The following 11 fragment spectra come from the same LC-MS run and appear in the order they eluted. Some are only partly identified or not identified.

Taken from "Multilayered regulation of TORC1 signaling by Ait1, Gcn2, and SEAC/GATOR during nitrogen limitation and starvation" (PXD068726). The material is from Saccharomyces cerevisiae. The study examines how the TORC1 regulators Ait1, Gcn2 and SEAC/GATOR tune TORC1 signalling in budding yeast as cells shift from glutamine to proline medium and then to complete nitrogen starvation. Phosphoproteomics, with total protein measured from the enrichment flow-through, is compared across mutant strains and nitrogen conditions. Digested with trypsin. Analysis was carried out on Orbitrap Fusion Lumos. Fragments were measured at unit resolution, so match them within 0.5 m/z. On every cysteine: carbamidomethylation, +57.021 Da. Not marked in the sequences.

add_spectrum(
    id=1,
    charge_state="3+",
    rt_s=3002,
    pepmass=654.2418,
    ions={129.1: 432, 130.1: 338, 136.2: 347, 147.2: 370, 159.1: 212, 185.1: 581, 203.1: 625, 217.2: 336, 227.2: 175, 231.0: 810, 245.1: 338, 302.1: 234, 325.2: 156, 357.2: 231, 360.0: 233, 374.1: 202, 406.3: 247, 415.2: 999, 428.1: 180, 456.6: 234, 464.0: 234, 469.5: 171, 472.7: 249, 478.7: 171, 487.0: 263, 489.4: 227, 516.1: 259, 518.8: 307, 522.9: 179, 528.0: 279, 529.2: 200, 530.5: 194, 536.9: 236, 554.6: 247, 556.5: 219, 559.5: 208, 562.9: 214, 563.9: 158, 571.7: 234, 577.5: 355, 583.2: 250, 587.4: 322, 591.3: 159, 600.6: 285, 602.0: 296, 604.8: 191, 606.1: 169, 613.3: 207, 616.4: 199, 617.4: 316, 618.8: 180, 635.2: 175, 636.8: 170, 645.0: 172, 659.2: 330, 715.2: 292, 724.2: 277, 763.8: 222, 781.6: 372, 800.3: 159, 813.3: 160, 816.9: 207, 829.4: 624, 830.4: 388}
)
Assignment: DDADEDEEDPDTRS[Phospho]SGK, 0.60 / DDADEDEEDPDTRSS[Phospho]GK, 0.30 / DDADEDEEDPDT[Phospho]RSSGK, 0.10
Peaks accounted for for the first candidate: 129.1 [y1-H2O]; 147.2 [y1]; 203.1 [a2]; 231.0 [b2]; 302.1 [b3]; 472.7 [y12^3 or y9-H3PO4^2]; 602.0 [y11-H3PO4^2]; 617.4 [y6-H3PO4]; 659.2 [y12-H3PO4^2]; 715.2 [y6]; 781.6 [y14-H3PO4^2]; 813.3 [y7-NH3]

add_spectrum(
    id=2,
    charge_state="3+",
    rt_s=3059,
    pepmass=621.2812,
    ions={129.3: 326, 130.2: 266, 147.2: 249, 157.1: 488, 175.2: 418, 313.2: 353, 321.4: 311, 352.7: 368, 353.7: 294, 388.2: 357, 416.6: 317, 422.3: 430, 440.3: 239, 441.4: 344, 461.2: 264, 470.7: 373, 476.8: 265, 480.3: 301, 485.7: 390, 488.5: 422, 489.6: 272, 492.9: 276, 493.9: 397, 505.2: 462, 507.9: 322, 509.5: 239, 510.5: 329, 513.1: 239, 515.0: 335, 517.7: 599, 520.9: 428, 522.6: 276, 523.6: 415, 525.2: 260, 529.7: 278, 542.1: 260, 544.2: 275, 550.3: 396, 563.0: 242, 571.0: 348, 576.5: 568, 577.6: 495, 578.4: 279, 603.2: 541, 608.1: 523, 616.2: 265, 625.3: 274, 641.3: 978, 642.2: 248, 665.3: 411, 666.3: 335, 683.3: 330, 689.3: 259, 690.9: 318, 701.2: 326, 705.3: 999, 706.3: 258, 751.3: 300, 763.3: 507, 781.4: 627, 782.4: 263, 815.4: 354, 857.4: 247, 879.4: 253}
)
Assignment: RLS[Phospho]TSSSPSSSPM[Oxidation]SAQR, 0.35 / RLSTS[Phospho]SSPSSSPM[Oxidation]SAQR, 0.20 / RLSTSSS[Phospho]PSSSPM[Oxidation]SAQR, 0.15 / RLST[Phospho]SSSPSSSPM[Oxidation]SAQR, 0.10 / something else, 0.20
Peaks accounted for for the first candidate: 157.1 [y1-H2O]; 175.2 [y1]; 313.2 [b5^2]; 440.3 [y8^2 or b4-H3PO4]; 461.2 [y4]; 608.1 [y5]; 625.3 [b5]; 701.2 [b13^2]; 705.3 [y6]; 706.3 [y6+i]; 879.4 [y8]

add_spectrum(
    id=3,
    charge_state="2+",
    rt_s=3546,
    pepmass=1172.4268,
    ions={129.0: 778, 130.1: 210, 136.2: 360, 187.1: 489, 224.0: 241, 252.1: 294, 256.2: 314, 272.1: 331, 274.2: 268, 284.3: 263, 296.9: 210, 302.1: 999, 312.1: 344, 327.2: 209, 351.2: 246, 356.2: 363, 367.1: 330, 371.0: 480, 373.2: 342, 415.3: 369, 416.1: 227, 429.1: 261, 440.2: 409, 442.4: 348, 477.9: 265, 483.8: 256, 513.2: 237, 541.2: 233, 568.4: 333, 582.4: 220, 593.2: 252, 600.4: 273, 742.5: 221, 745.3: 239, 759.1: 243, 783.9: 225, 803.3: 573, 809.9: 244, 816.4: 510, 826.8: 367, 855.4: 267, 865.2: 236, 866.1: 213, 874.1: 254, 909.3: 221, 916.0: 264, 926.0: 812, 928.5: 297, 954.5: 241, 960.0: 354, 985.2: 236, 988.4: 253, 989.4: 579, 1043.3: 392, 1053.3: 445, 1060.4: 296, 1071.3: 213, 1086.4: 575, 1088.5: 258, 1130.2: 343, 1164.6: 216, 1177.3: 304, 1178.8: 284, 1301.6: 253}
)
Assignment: DADAS[Phospho]VNSGDDGDNDSEANMHK, 0.55 / DADASVNS[Phospho]GDDGDNDSEANMHK, 0.35 / DADASVNSGDDGDNDS[Phospho]EANMHK, 0.05
Peaks accounted for for the first candidate: 187.1 [b2]; 274.2 [a3]; 284.3 [y2]; 302.1 [b3]; 373.2 [b4]; 415.3 [y3]; 541.2 [b6-H3PO4]; 582.4 [y5-H2O]; 600.4 [y5]; 816.4 [y7]; 1086.4 [b12-H3PO4]

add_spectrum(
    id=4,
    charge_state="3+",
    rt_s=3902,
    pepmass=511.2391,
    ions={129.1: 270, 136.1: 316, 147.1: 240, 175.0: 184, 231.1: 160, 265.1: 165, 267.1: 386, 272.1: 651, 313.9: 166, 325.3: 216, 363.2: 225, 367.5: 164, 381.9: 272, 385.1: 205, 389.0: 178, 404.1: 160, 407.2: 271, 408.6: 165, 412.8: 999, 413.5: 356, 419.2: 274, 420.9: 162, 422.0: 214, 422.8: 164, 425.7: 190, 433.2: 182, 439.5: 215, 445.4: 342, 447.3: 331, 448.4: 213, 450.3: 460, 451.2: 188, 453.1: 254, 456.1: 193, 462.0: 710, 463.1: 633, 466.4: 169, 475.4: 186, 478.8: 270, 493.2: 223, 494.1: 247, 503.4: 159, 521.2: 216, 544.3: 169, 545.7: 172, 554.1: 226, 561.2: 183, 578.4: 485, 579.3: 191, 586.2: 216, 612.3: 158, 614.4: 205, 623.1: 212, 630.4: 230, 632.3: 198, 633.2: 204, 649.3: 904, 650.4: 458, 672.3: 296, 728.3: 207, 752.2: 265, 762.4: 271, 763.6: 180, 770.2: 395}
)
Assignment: DRS[Phospho]DSEIAQFRK, 0.95
Calculated monoisotopic mass: 1530.6828 Da
Order not fixed by the main ion series: D1-R2, S3-D4, S5-E6, F10-R11
Peaks accounted for: 147.1 [y1]; 272.1 [b2]; 325.3 [y5^2]; 381.9 [y6^2]; 433.2 [y3-NH3 or b7-H2O^2]; 450.3 [y3]; 451.2 [y3+i]; 456.1 [b4-H3PO4]; 478.8 [prec-H3PO4^3]; 554.1 [b4]; 578.4 [y4]; 579.3 [y4+i]; 623.1 [b5-H2O]; 632.3 [y5-NH3]; 649.3 [y5]; 650.4 [y5+i]; 752.2 [b6-H2O]; 762.4 [y6]; 770.2 [b6]

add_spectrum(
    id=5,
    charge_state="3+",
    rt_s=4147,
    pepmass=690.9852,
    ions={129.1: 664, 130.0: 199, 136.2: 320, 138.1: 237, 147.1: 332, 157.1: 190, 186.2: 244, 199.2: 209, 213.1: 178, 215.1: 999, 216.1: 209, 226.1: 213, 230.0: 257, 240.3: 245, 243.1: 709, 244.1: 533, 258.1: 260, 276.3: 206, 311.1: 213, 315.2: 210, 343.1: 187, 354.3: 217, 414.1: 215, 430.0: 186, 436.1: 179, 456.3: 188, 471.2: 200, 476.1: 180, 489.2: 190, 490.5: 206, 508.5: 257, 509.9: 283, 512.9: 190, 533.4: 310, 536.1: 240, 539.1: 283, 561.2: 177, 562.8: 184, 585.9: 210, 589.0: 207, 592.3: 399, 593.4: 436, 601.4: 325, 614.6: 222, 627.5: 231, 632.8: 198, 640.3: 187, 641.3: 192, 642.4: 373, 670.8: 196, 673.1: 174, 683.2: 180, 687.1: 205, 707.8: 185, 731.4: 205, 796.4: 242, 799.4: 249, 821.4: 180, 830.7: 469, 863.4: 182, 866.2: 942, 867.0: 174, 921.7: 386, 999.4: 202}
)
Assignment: LEAGLSDSKQT[Phospho]EQDNVEK, 0.55 / LEAGLSDS[Phospho]KQTEQDNVEK, 0.10 / LEAGLS[Phospho]DSKQTEQDNVEK, 0.10 / something else, 0.25
Peaks accounted for for the first candidate: 129.1 [y1-H2O]; 147.1 [y1]; 215.1 [a2]; 243.1 [b2]; 258.1 [y2-H2O]; 276.3 [y2]; 471.2 [y4-H2O]; 489.2 [y4]; 585.9 [y9^2]; 670.8 [b12^2]; 830.7 [y15-H3PO4^2]; 866.2 [y16-H3PO4^2]

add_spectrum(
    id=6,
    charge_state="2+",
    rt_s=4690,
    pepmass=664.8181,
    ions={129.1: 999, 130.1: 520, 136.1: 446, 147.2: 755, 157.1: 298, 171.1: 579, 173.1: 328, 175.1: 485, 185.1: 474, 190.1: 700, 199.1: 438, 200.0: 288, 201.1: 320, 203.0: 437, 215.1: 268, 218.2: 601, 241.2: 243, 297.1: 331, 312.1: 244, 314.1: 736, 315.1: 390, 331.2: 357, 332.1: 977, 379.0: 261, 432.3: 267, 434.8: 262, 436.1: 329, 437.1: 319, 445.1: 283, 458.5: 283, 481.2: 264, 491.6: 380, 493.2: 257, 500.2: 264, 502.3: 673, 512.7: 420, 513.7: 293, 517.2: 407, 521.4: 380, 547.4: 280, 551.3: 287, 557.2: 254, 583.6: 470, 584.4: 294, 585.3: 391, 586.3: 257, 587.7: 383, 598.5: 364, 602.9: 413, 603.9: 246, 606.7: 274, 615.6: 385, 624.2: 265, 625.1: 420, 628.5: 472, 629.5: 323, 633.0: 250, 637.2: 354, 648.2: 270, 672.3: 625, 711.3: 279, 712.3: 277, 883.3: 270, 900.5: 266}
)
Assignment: [Acetyl]-M[Oxidation]DSKT[Phospho]PVTLAK, 0.75 / [Acetyl]-M[Oxidation]DS[Phospho]KTPVTLAK, 0.15
Peaks accounted for for the first candidate: 129.1 [y1-H2O]; 147.2 [y1]; 190.1 [b1]; 218.2 [y2]; 331.2 [y3]; 432.3 [y4]; 502.3 [b4-H2O]; 615.6 [prec-H3PO4^2]; 628.5 [y6]; 900.5 [b8-H3PO4]

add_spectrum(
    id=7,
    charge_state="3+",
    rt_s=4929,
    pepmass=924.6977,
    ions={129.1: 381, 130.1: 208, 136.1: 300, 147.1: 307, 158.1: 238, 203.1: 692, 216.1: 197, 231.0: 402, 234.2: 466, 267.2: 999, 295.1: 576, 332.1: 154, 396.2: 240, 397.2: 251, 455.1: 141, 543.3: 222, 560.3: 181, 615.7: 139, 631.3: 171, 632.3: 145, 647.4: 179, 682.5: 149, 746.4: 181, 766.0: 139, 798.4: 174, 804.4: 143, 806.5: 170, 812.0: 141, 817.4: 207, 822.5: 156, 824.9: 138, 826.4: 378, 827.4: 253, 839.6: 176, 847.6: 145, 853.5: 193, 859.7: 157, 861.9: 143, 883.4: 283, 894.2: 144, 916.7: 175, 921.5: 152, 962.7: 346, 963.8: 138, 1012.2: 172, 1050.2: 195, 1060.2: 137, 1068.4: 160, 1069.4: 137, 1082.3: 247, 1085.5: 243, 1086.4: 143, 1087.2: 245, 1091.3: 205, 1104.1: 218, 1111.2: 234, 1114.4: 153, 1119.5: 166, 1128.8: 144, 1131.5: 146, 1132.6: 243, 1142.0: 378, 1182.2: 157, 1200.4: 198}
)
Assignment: M[Oxidation]FTSTS[Phospho]PRNSS[Phospho]SLDSDHDAYYSK, 0.10 / M[Oxidation]FTSTS[Phospho]PRNSSS[Phospho]LDSDHDAYYSK, 0.10 / M[Oxidation]FTSTS[Phospho]PRNS[Phospho]SSLDSDHDAYYSK, 0.10 / M[Oxidation]FTS[Phospho]TS[Phospho]PRNSSSLDSDHDAYYSK, 0.10 / something else, 0.60
Peaks accounted for for the first candidate: 129.1 [y1-H2O]; 136.1 [Y immonium]; 147.1 [y1]; 216.1 [y2-H2O]; 234.2 [y2]; 267.2 [a2]; 295.1 [b2]; 396.2 [b3]; 397.2 [y3]; 543.3 [y4-NH3 or y9^2]; 560.3 [y4]; 631.3 [y5]; 746.4 [y6]; 883.4 [y7]; 962.7 [y16^2 or y17-H3PO4^2]; 1068.4 [y9-NH3]; 1069.4 [y9-NH3+i]; 1085.5 [y9]; 1086.4 [y9+i]; 1200.4 [y10]

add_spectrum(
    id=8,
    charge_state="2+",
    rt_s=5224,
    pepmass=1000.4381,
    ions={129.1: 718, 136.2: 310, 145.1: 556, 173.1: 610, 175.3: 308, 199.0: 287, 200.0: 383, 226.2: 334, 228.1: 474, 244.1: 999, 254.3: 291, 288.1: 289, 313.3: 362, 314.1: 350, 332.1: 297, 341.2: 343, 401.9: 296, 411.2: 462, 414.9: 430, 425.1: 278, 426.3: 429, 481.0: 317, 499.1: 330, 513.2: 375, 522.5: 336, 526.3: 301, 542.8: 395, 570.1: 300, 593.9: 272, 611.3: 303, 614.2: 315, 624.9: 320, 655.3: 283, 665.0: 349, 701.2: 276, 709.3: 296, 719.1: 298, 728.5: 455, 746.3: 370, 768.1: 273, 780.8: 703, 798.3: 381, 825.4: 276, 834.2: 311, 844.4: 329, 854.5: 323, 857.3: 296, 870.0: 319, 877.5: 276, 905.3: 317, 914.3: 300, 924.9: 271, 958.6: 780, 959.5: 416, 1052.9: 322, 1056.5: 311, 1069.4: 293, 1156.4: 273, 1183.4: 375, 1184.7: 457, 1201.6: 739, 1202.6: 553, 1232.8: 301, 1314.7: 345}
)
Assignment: TAGDDGALDQTENTSIS[Phospho]PK, 0.99
Calculated monoisotopic mass: 1998.8419 Da
Order not fixed by the main ion series: T1-A2, G3-L8, T11-T14, S15-I16, P18-K19
Peaks accounted for: 129.1 [y1-H2O]; 145.1 [a2]; 173.1 [b2]; 226.2 [y2-H2O]; 244.1 [y2]; 313.3 [y3-H3PO4]; 411.2 [y3]; 426.3 [y4-H3PO4]; 499.1 [b6-H2O]; 513.2 [y5-H3PO4]; 570.1 [b7-H2O]; 611.3 [y5]; 701.2 [b8]; 728.5 [y7-H3PO4]; 857.3 [y8-H3PO4]; 958.6 [y9-H3PO4]; 959.5 [y9-H3PO4+i]; 1056.5 [y9]; 1156.4 [b12-H2O]; 1184.7 [y10]; 1201.6 [y11-H3PO4]; 1202.6 [y11-H3PO4+i]; 1314.7 [y12-H3PO4]

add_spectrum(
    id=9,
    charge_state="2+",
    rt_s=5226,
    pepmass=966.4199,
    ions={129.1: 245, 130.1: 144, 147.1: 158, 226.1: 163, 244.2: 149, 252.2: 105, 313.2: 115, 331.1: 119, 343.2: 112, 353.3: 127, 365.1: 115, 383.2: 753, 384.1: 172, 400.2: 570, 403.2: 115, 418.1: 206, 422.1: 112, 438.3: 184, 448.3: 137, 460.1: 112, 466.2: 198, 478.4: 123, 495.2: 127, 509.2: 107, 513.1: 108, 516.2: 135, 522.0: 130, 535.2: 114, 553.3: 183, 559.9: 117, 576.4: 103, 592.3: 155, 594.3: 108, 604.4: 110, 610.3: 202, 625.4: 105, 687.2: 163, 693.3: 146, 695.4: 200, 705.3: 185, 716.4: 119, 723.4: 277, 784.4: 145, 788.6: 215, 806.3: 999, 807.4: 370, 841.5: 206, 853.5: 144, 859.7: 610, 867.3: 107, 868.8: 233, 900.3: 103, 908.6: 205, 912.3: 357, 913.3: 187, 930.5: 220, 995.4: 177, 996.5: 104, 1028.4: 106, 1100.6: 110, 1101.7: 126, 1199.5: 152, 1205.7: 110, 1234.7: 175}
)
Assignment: IGGTHSGLT[Phospho]PQSSIS[Phospho]SDK, 0.60 / IGGTHSGLT[Phospho]PQSSISS[Phospho]DK, 0.35
Peaks accounted for for the first candidate: 129.1 [y1-H2O]; 147.1 [y1]; 244.2 [y2-H2O]; 331.1 [y3-H2O]; 418.1 [y4-H3PO4]; 438.3 [a5]; 448.3 [b5-H2O]; 466.2 [b5]; 516.2 [y4]; 535.2 [b6-H2O]; 553.3 [b6]; 559.9 [b12-H3PO4^2]; 592.3 [b7-H2O]; 610.3 [b7]; 695.4 [a8]; 705.3 [y7-H3PO4 or b8-H2O]; 716.4 [y6]; 723.4 [b8]; 806.3 [b9-H3PO4]; 807.4 [b9-H3PO4+i]; 930.5 [y9-H3PO4]; 1028.4 [y9]; 1199.5 [b12-NH3]; 1205.7 [b13-H3PO4]

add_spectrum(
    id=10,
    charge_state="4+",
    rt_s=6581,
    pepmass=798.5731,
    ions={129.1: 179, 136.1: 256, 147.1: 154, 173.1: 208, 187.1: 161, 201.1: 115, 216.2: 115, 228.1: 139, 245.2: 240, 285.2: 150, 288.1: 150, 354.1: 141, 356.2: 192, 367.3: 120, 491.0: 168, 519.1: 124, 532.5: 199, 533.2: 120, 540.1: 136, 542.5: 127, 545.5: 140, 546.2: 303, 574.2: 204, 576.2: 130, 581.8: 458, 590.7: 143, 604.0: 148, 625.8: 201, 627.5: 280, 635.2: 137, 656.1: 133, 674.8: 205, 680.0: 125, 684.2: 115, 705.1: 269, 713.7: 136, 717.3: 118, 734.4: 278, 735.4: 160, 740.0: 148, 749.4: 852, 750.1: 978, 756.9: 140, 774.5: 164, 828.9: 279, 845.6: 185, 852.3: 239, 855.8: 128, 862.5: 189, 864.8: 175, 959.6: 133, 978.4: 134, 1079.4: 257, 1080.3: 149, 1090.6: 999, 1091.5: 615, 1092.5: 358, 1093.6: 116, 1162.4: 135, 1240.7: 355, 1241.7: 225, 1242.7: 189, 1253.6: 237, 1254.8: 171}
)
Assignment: [Acetyl]-S[Phospho]DEEHT[Phospho]FETADAGSSATYPMQCSALRK, 0.70 / [Acetyl]-SDEEHT[Phospho]FET[Phospho]ADAGSSATYPMQCSALRK, 0.15 / [Acetyl]-S[Phospho]DEEHTFET[Phospho]ADAGSSATYPMQCSALRK, 0.10
Peaks accounted for for the first candidate: 136.1 [Y immonium]; 147.1 [y1]; 285.2 [y2-H2O]; 356.2 [b3-H3PO4]; 546.2 [y9^2]; 590.7 [b9-H3PO4^2]; 627.5 [y10^2]; 734.4 [y6]; 735.4 [y6+i]; 756.9 [y13^2]; 774.5 [prec-H3PO4^4]; 828.9 [y15^2]; 862.5 [y7]; 1079.4 [b8-H3PO4]; 1080.3 [b8-H3PO4+i]; 1090.6 [y9]; 1091.5 [y9+i]; 1253.6 [y10]; 1254.8 [y10+i]

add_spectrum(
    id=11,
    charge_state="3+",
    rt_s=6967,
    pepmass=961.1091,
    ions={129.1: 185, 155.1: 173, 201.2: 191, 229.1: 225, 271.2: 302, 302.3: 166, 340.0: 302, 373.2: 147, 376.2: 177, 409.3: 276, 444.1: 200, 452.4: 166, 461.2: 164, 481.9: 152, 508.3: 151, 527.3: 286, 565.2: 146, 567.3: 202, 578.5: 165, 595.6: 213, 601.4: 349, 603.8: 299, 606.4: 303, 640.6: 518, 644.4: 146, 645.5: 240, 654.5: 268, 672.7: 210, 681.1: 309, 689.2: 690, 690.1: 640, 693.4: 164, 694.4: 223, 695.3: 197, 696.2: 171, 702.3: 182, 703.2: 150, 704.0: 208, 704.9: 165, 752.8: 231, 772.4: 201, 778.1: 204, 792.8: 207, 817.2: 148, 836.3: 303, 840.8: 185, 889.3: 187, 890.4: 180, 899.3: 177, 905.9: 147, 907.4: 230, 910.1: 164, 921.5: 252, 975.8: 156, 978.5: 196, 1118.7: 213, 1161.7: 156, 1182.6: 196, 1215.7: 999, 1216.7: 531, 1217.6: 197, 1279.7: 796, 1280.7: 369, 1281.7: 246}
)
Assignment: RNS[Phospho]S[Phospho]VGKIDLGDTVPGFAAM[Oxidation]PESAASK, 0.98
Calculated monoisotopic mass: 2880.2766 Da
Order not fixed by the main ion series: R1-N2, S3-K7, I8-G11, D12-V14, G16-F17, P21-S23, A24-K27
Peaks accounted for: 129.1 [a1 or y1-H2O]; 271.2 [b2]; 340.0 [b3-H3PO4]; 376.2 [y4]; 606.4 [b5-H3PO4]; 640.6 [y13^2]; 644.4 [b11^2]; 689.2 [y7]; 752.8 [b14-H3PO4^2 or b13^2]; 792.8 [b14-H2O^2]; 836.3 [y8]; 889.3 [b7]; 907.4 [y9]; 978.5 [y10]; 1182.6 [y12]; 1279.7 [y13]; 1280.7 [y13+i]